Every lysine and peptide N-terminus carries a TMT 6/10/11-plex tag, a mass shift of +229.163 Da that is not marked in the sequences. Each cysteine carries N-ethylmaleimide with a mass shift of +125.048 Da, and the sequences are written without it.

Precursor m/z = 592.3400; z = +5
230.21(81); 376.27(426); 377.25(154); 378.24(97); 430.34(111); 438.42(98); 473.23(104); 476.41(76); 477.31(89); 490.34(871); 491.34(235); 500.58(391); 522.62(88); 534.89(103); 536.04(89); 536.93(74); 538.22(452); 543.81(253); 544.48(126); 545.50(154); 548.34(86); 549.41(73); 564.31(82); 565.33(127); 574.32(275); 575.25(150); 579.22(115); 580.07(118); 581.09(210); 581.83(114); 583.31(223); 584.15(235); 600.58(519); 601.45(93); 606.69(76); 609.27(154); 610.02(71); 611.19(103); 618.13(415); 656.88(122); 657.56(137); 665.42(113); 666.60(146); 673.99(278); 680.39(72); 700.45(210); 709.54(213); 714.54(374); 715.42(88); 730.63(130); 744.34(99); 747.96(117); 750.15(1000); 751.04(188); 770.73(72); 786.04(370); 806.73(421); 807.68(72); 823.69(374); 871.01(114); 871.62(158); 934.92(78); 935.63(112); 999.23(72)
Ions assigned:
- y1, 376.27
- y1 13C, 377.25
- y2, 490.34
- y2 13C, 491.34
- b6^2, 543.81
- y7^2, 545.50
- b7^2, 600.58
- b8^2, 656.88
- y9^2, 673.99
- y4-NH3, 700.45
- b9^2, 714.54
- y10^2, 730.63
- b10^2, 750.15
- b11^2, 806.73
- y12^2, 823.69
- b12^2 or y13-H2O^2, 871.01
- b13^2, 934.92
- b14^2, 999.23
Possible identities:
  KTPMGIILDALEQQEDNINK [99%]
Monoisotopic mass: 2956.6512 Da
Intensity explained: 46%
Bonds covered: 10 of 19
Species: Mus musculus
Measured neutral mass: 2956.664 Da

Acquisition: The biological material was derived from Mus musculus. Proteolysis: trypsin. For these measurements the instrument was LTQ Orbitrap Velos and fragmentation was done by CID. Fragment masses are of low resolution, good to about 0.5 m/z.